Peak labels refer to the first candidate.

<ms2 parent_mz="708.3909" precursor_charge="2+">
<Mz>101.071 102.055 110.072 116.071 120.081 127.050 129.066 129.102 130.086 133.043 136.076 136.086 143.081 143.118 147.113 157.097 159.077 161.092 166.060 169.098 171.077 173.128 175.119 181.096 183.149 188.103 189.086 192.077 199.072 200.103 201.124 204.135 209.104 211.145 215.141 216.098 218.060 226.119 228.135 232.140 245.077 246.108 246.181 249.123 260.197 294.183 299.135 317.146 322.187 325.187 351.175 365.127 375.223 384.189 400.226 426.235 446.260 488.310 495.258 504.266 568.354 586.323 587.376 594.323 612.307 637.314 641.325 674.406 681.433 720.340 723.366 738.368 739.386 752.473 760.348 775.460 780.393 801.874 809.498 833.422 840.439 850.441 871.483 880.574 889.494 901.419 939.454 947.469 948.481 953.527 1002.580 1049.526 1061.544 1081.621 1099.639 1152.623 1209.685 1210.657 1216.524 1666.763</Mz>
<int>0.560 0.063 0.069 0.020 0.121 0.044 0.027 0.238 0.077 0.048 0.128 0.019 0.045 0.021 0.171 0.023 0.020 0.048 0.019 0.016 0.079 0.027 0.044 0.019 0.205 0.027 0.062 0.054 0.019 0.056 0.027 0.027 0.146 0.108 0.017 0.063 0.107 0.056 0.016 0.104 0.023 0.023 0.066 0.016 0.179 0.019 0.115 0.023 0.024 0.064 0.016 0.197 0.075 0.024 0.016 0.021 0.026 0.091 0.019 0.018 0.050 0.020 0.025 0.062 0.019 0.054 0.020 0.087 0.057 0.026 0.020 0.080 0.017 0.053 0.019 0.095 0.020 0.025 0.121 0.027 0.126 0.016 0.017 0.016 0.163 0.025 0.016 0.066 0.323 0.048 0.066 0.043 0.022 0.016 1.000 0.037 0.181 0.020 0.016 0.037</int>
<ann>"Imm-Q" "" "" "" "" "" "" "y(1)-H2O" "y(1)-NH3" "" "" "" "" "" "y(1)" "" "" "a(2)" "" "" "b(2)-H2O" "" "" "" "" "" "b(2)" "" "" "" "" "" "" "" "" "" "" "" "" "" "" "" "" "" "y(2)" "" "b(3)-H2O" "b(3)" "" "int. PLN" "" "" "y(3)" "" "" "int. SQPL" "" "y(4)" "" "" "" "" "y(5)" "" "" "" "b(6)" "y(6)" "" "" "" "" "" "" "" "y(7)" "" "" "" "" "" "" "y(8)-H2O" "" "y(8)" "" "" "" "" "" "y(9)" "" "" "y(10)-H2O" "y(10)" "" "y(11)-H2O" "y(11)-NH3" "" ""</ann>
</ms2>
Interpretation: TSQPLNTSVLDLK
ID confidence: 99%
PTMs: none; Chemical formula: C61H106N16O22; Calculated mass: 1414.7668 Da; Precursor error: +0.3 ppm; Share of listed intensity explained: 48%; Cleavages seen: 11 of 12; Specificity: one end was not made by the enzyme

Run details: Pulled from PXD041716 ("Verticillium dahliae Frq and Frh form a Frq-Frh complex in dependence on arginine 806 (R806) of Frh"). Origin (species): Verticillium dahliae JR2. Proteins were digested with trypsin. Data acquired on Q Exactive HF. Fragment peaks have been charge-reduced to 1+ wherever their charge could be determined.